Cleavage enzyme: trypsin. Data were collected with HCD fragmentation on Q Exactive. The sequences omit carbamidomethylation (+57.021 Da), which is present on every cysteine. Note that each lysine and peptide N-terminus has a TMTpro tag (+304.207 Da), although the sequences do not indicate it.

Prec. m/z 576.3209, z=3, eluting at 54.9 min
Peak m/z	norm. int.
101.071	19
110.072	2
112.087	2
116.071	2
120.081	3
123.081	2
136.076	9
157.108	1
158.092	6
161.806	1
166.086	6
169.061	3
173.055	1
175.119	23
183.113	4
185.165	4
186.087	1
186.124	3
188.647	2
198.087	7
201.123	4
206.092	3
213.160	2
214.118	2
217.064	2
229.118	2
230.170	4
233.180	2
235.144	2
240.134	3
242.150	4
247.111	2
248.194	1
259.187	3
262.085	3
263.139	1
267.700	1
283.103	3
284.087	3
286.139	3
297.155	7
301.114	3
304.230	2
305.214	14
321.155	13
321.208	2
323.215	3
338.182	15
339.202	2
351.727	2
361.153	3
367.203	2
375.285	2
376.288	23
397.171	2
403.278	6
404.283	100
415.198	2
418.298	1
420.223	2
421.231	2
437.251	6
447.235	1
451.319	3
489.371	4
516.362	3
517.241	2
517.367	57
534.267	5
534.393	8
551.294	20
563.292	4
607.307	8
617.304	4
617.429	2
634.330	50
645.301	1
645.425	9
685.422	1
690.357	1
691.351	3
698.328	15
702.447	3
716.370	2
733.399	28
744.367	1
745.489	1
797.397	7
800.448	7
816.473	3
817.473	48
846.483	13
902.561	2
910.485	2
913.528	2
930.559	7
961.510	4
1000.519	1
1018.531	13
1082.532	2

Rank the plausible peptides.
VLQGDLVM(+15.99)NVYR
How sure: 99%

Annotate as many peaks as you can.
{"immonium Q": 101.071, "immonium R-NH3": 112.087, "immonium Y": 136.076, "y1-H2O": 157.108, "y1-NH3": 158.092, "internal-GD": 173.055, "y1": 175.119, "internal-LV-CO": 185.165, "internal-QG": 186.087, "internal-NV-CO": 186.124, "internal-DL-CO": 201.123, "internal-LV": 213.160, "internal-NV": 214.118, "internal-DL": 229.118, "internal-VY-CO": 235.144, "internal-LQ": 242.150, "internal-VM(+15.99)": 247.111, "internal-M(+15.99)N": 262.085, "internal-VY": 263.139, "internal-GDL": 286.139, "internal-QGD": 301.114, "cleaved tag": 305.214, "y2-NH3": 321.155, "y2": 338.182, "internal-VM(+15.99)N": 361.153, "a1": 376.288, "b1": 404.283, "y3-NH3": 420.223, "y3": 437.251, "y7-NH3++": 447.235, "a2": 489.371, "b2": 517.367, "y4-NH3": 534.267, "y4": 551.294, "a3": 617.429, "y5-CH4SO": 634.330, "b3": 645.425, "b4-NH3": 685.422, "y5": 698.328, "b4": 702.447, "y6-CH4SO": 733.399, "y6": 797.397, "b5-NH3": 800.448, "b5": 817.473, "y7-CH4SO": 846.483, "a6": 902.561, "y7": 910.485, "b6-NH3": 913.528, "b6": 930.559, "y8-CH4SO": 961.510, "y9-CH4SO": 1018.531, "y9": 1082.532}

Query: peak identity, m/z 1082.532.
Assignment for m/z 1082.532: y9, i.e. the last 9 residues (GDLVMNVYR), charge 1+.